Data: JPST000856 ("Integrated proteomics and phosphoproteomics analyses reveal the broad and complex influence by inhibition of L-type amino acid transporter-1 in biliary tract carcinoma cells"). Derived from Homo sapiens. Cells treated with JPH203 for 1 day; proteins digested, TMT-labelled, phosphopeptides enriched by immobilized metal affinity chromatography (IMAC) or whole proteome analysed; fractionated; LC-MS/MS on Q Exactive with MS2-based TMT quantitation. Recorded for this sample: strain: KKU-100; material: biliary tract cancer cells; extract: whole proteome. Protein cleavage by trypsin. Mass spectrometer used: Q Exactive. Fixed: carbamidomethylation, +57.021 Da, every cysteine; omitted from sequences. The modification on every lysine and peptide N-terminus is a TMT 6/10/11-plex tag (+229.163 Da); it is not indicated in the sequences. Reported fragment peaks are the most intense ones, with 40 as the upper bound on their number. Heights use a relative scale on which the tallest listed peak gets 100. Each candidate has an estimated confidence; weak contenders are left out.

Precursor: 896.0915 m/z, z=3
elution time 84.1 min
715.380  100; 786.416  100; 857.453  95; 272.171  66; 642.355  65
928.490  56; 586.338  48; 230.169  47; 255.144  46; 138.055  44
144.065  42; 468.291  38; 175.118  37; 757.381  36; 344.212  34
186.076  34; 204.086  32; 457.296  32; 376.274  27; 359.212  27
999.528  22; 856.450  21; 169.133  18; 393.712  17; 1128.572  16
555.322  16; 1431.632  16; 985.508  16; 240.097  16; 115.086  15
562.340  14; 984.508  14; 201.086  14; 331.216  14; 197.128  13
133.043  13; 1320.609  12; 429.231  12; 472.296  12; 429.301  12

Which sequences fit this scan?
1) NLEEAAAAEQGGGCDQVDSSPVPR, 0.99

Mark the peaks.
133.043 -> imm C(cam); 169.133 -> int(PV-CO); 175.118 -> y1; 197.128 -> int(PV); 201.086 -> int(EA); 230.169 -> tag ion; 255.144 -> y2-NH3; 272.171 -> y2; 344.212 -> b1; 429.301 -> a2; 457.296 -> b2; 468.291 -> y4; 555.322 -> y5; 586.338 -> b3; 642.355 -> y6; 715.380 -> b4; 757.381 -> y7; 786.416 -> b5; 856.450 -> y8; 857.453 -> b6; 928.490 -> b7; 984.508 -> y9; 985.508 -> y9 isotope; 999.528 -> b8; 1128.572 -> b9

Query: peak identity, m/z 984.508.
m/z 984.508 represents y9, namely the last 9 residues (QVDSSPVPR), charge 1+.

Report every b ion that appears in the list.
b1, b2, b3, b4, b5, b6, b7, b8 and b9.